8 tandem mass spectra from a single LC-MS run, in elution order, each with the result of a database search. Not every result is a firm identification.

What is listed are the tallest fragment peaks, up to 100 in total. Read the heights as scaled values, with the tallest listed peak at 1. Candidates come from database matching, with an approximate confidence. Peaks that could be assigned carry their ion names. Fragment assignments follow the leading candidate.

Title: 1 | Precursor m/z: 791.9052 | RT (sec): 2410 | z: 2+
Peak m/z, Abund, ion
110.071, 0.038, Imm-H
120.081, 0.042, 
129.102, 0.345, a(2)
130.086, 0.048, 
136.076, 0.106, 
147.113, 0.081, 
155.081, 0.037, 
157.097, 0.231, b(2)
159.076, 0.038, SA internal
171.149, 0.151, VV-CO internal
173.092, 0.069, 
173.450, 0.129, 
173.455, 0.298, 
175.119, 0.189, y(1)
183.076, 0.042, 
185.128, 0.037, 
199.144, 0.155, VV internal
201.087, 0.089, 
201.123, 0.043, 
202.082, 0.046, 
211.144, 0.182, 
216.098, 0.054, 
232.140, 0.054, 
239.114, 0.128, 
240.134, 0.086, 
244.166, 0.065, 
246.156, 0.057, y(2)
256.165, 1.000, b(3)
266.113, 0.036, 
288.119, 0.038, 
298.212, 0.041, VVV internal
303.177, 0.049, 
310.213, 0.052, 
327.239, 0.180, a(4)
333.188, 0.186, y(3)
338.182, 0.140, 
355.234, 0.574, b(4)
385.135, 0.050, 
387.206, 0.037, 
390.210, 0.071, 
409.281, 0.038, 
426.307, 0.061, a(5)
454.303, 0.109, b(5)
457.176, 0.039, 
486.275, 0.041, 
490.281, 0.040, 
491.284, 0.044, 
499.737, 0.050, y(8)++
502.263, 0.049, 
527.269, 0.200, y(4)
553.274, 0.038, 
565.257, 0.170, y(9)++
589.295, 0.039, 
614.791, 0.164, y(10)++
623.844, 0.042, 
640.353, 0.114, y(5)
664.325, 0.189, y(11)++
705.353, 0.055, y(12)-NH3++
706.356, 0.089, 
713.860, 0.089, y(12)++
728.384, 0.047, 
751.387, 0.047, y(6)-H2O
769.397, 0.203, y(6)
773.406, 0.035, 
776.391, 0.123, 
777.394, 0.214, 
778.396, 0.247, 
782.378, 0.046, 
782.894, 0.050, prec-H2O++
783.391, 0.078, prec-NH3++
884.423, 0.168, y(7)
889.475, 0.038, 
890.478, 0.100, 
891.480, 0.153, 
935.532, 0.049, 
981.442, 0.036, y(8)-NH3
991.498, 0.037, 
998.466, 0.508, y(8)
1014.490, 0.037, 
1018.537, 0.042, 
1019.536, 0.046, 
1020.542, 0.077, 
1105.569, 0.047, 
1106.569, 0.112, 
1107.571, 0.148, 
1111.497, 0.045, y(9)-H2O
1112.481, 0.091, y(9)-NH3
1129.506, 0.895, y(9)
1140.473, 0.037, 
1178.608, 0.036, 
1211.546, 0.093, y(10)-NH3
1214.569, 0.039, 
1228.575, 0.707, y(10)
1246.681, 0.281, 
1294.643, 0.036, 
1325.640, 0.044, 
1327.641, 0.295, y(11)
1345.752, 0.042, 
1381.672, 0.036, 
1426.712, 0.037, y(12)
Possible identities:
  GVVVVMNDEIH(+57.02)SAR, 70%

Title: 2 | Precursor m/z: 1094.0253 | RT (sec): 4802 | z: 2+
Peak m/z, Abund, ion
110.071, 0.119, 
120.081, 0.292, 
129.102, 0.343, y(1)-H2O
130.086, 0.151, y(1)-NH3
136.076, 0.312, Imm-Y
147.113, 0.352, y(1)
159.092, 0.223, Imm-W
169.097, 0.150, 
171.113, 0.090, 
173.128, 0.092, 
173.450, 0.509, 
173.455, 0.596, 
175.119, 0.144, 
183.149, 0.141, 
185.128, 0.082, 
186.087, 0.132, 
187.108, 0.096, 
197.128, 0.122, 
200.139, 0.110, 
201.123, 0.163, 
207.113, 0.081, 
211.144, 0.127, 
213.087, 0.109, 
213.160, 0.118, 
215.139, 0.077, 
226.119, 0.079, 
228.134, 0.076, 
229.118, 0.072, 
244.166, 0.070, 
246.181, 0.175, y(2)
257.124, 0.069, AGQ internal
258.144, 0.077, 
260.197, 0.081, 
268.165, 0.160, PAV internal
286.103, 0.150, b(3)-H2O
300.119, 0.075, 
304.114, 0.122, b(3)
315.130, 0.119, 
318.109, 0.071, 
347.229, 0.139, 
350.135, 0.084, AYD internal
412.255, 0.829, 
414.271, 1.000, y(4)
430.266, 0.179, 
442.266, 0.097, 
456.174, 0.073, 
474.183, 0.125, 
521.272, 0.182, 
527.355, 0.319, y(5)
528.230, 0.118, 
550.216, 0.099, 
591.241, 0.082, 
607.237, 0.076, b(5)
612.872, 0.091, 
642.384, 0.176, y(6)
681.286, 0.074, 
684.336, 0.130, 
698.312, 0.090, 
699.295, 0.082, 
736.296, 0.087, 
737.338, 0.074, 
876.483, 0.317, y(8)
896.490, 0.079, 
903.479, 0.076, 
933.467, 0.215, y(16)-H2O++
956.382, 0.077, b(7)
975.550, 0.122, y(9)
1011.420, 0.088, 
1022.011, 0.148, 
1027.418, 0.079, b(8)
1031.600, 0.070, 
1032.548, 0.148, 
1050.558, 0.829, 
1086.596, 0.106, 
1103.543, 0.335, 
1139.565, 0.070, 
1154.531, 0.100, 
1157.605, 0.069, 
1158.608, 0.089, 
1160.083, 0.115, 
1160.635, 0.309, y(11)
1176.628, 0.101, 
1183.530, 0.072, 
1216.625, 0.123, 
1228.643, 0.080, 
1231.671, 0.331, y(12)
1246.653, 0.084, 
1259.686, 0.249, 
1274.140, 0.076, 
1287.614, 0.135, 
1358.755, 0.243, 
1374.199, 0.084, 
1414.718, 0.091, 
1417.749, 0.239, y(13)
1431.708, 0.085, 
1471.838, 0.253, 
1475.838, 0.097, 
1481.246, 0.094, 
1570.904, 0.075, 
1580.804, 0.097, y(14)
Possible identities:
  STDW(+15.99)TYWAGQVAYDIPAVK, 70%

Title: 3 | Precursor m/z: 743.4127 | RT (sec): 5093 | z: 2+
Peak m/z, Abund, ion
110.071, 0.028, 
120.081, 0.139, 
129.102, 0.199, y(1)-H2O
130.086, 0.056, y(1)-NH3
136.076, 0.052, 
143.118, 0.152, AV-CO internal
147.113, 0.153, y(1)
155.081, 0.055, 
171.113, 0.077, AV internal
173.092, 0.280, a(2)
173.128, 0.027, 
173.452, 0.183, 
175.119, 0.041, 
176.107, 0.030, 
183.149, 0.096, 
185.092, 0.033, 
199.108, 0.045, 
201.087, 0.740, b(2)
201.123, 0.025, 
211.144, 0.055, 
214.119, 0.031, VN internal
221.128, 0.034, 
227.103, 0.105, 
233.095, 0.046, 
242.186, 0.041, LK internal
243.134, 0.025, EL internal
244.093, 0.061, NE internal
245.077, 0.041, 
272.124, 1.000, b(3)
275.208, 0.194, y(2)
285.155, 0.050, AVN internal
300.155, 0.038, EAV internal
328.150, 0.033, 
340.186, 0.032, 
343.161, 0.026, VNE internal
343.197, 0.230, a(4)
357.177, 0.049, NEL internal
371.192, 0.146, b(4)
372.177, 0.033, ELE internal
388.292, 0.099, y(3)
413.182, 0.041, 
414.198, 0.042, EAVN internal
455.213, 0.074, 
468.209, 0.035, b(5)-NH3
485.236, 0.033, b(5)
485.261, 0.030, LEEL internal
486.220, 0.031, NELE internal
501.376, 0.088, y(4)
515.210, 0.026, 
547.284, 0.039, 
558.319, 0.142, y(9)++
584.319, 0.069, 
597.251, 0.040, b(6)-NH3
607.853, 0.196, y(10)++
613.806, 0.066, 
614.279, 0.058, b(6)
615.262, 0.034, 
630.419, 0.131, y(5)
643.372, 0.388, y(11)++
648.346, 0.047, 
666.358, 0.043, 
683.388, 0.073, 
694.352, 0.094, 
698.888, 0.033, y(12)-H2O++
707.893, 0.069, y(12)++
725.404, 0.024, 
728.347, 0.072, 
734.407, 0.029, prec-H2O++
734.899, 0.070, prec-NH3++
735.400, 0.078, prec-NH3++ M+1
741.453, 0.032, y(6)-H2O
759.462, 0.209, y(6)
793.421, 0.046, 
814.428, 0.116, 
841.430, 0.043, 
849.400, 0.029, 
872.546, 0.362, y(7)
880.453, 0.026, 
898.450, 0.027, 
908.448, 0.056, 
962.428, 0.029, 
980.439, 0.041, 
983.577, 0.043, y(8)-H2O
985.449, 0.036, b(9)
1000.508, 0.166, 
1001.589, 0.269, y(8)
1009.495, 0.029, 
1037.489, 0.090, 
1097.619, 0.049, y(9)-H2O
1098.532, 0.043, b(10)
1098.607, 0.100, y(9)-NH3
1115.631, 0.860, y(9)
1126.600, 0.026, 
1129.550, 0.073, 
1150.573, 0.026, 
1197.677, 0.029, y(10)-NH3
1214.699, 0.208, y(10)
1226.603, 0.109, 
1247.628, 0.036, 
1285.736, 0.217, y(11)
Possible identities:
  AEAVNELEELLKK, 99%
Mass error: +1.5 ppm | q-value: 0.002 | Peptide ends: one end was not made by the enzyme

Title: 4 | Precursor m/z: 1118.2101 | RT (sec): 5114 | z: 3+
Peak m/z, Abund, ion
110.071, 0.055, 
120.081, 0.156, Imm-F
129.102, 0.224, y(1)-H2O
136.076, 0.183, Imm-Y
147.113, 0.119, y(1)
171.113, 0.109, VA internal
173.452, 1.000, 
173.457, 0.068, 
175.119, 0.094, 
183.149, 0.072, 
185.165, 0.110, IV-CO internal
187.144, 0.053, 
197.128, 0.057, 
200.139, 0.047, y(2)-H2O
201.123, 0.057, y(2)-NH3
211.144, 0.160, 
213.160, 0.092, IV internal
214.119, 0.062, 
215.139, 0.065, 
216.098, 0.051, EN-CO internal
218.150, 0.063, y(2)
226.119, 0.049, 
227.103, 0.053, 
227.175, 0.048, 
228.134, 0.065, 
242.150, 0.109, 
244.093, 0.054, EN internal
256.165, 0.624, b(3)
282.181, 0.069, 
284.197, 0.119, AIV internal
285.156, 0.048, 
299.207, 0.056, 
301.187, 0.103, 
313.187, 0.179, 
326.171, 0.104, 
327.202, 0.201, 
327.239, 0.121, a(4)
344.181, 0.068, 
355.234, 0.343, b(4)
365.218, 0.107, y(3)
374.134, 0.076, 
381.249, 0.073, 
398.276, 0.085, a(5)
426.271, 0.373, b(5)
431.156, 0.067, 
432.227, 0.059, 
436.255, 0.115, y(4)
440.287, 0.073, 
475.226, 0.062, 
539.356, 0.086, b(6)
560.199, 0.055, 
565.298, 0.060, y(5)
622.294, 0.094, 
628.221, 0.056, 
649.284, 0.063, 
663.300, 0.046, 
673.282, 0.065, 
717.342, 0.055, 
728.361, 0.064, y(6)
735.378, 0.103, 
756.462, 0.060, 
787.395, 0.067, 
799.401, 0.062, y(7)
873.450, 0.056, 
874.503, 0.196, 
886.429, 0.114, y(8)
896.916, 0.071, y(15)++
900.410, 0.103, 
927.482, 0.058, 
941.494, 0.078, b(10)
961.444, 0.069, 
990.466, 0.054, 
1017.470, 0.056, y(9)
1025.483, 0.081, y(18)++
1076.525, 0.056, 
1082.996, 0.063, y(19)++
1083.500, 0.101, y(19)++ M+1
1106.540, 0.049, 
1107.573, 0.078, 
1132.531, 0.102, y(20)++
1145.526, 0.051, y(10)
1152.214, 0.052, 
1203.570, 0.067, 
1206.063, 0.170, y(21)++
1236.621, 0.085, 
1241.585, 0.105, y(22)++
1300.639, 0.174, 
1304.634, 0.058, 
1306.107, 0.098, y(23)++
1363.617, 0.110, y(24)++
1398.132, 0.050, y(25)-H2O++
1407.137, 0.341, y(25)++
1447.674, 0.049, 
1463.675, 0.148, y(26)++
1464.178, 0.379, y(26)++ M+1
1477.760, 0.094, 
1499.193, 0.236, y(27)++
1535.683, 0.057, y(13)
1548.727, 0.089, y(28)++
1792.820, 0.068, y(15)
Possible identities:
  AAIVALSDEAFVDASVKENFEQMSAYEAFAK with an M+1 precursor, 99%
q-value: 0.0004

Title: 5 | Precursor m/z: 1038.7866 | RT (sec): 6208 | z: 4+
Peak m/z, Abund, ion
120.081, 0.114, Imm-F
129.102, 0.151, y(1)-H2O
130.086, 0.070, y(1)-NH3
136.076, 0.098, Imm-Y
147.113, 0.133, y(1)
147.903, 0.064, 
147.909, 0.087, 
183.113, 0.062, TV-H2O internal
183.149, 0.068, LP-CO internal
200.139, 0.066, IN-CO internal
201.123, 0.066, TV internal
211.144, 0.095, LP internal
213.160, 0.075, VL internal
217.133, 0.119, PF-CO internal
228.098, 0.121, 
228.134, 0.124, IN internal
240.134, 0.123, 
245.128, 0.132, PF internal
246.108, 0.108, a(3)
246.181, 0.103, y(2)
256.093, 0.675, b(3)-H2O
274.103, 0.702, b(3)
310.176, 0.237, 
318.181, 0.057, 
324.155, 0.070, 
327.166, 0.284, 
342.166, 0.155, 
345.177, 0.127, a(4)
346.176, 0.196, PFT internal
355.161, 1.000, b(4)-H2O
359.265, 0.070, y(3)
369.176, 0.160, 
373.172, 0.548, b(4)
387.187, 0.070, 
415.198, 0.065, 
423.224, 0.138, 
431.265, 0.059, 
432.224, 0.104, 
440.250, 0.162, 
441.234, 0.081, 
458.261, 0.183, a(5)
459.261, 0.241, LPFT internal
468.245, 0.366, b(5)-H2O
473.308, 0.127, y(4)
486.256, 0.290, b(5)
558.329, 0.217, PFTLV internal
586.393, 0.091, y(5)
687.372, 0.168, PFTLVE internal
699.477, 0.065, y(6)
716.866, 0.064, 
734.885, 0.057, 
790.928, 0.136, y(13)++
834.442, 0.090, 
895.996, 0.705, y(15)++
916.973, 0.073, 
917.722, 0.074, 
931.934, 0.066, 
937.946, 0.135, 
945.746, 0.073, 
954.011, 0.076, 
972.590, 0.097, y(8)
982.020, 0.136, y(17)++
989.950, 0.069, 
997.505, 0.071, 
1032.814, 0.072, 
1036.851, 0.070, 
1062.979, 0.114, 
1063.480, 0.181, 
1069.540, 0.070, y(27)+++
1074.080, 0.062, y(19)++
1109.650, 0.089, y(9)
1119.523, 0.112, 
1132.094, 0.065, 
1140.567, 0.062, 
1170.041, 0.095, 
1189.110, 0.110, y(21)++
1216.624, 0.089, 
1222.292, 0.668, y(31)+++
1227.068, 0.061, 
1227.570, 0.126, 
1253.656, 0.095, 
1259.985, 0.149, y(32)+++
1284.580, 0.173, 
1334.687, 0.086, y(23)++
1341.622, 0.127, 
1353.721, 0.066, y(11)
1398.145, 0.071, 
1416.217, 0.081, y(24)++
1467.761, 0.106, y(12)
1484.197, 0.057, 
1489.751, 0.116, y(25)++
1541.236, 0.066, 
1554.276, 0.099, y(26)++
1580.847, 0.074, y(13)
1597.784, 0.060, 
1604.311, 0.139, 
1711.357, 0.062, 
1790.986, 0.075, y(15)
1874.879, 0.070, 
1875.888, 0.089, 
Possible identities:
  DGTVLPFTLVEFYYKDDALGDPIINDEHC(+57.02)LLLNLVK with an M+2 precursor, 99%
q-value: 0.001

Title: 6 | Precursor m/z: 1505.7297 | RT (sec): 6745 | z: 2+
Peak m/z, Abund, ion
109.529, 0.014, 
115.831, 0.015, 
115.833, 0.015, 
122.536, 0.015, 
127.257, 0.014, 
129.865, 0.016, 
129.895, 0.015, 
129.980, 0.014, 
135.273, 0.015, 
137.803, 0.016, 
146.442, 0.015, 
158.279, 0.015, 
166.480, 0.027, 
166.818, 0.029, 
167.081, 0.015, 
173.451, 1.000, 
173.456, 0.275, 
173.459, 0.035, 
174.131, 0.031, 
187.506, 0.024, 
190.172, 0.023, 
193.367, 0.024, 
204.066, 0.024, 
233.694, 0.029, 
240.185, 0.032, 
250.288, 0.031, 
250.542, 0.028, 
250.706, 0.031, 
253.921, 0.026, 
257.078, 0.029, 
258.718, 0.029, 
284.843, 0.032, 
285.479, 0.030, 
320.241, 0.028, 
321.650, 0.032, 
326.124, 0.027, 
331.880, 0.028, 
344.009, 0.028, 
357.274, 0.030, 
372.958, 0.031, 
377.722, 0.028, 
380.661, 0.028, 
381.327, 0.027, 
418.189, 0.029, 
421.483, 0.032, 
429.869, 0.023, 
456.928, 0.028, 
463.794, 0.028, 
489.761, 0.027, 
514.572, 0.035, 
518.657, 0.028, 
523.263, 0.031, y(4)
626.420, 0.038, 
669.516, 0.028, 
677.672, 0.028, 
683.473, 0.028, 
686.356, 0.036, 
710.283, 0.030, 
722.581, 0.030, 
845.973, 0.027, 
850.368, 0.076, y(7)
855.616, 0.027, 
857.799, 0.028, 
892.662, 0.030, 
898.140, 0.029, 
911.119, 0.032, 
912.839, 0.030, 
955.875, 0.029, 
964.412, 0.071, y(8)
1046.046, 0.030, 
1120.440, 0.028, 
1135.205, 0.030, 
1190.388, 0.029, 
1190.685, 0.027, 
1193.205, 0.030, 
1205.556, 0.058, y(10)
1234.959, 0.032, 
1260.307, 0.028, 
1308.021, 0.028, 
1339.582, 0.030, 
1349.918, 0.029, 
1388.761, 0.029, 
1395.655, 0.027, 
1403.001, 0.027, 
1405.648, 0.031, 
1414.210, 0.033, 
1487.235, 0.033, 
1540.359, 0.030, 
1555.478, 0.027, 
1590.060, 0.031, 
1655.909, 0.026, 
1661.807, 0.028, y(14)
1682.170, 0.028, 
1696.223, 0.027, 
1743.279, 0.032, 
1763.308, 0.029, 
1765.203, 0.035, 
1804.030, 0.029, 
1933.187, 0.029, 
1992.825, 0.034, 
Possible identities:
  MVEGIIQTVM(+15.99)ETTEILLQNPDDYNAR with an M+1 precursor, 40%
  M(+15.99)VEGIIQTVMETTEILLQNPDDYNAR with an M+1 precursor, 20%

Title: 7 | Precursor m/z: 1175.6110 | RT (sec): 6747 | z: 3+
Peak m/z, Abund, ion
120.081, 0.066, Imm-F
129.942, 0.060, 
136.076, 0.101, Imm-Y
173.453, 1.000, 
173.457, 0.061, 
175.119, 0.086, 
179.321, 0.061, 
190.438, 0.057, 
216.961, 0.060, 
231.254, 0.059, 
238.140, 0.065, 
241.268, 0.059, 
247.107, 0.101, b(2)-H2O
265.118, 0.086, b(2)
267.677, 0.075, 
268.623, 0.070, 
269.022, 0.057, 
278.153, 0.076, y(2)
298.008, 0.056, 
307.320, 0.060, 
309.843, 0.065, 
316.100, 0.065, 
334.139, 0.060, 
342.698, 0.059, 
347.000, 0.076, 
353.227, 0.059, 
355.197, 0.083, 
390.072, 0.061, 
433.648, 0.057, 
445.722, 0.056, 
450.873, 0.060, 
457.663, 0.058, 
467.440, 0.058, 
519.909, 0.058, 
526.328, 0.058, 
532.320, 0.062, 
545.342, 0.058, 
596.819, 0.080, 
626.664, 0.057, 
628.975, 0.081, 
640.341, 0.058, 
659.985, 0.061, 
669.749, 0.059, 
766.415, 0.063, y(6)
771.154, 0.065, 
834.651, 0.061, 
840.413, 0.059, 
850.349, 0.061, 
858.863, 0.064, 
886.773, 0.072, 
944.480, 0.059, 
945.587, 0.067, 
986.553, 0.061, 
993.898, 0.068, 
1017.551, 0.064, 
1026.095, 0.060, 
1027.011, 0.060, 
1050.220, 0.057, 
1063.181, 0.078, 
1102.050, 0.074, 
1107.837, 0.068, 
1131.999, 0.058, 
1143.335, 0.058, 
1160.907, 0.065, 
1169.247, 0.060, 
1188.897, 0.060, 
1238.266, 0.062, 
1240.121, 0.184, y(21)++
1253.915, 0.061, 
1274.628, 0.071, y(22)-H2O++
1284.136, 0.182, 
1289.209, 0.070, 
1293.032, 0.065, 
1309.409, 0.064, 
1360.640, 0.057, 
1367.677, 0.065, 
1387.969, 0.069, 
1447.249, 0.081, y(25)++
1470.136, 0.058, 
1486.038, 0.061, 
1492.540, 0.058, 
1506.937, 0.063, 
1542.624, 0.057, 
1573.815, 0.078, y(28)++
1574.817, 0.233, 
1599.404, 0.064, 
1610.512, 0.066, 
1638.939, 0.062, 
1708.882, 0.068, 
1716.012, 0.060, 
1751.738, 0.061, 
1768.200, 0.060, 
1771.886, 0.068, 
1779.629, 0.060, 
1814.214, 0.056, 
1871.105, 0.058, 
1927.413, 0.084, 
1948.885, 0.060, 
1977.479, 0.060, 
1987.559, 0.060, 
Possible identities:
  YTIPGVTLISPPPHHDIYSIEDLAQLIFDMK with an M+1 precursor, 60%

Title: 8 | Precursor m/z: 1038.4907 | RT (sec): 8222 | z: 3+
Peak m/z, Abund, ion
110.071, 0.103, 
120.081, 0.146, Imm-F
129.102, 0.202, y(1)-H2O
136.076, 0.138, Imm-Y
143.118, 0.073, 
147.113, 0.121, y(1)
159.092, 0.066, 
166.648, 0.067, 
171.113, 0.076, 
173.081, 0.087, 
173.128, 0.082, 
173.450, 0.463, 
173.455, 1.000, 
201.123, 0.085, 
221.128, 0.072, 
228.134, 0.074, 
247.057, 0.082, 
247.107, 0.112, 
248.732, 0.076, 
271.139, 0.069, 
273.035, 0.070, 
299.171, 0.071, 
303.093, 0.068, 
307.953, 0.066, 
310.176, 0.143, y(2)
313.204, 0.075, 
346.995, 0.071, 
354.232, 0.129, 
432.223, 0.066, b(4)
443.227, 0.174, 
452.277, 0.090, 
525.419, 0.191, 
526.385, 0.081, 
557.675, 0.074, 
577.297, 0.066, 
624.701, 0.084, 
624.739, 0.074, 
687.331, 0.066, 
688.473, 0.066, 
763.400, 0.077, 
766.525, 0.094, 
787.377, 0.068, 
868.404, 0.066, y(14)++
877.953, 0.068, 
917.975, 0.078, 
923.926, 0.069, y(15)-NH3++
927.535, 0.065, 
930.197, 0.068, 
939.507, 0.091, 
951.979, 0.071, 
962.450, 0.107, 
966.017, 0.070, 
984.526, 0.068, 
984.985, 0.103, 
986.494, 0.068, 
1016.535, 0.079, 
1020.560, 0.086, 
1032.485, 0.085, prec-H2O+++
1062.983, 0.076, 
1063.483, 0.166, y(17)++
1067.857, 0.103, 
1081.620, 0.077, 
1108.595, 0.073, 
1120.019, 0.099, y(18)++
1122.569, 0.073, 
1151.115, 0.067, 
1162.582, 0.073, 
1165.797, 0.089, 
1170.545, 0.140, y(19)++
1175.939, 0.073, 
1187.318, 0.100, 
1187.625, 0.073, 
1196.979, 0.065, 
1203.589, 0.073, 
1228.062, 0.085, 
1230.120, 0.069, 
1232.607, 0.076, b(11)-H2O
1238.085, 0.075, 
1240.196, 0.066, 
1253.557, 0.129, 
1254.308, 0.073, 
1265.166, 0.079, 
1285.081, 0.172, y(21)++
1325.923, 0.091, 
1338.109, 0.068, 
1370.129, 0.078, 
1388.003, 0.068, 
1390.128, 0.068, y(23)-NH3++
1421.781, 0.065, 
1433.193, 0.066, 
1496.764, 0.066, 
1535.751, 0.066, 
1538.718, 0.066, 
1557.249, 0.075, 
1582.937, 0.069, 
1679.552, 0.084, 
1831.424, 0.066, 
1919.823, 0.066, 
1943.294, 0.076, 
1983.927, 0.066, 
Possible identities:
  FGINLDNTIFDQFELGYDRSDN(+0.98)IDYK, 70%

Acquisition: Species listed for the study: Sulfurospirillum multivorans and Sulfurospirillum cavolei NBRC 109482. Cells lysed by bead mill; crude extract run briefly into SDS gel, band excised, reduced, alkylated, trypsin digested, ZipTip desalted; nano-LC C18 90 min gradient, Orbitrap Fusion DDA with HCD. Sample conditions: material: cells; extract: crude extract, short SDS gel cleanup. Proteolysis was carried out with trypsin. Precursors were fragmented using HCD; instrument: Orbitrap Fusion.